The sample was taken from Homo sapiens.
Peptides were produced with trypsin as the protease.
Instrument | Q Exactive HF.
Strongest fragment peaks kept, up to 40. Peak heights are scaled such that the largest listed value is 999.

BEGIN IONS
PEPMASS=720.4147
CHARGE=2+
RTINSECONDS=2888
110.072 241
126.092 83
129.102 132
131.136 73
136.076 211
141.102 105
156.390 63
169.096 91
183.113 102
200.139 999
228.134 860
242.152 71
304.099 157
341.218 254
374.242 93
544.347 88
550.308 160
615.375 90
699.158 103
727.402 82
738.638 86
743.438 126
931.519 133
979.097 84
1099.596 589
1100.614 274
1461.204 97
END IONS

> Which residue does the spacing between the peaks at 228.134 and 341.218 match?
The step is 113.084; leucine or isoleucine (L/I) has residue mass 113.084 and matches it.

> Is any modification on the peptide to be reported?
Yes, it carries acetylation on K11.

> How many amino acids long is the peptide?
Residue count: 15.

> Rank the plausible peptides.
NIIPASTGAAK[+42.0106]AVGK
Estimated confidence: very strong

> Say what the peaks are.
126.092	immonium K(ac)-NH3
129.102	y1-H2O
141.102	internal PA-CO
169.096	internal PA
200.139	a2
228.134	b2
242.152	internal AK[+42.0106]
341.218	b3
374.242	y4
544.347	y5
550.308	y12^2+
615.375	y6
743.438	y8
931.519	y10
1099.596	y12

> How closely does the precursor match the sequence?
+0.3 ppm, based on a calculated m/z of 720.4145.

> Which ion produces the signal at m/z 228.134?
The annotation at m/z 228.134 is b2, which stands for the first 2 residues (NI), charge 1+.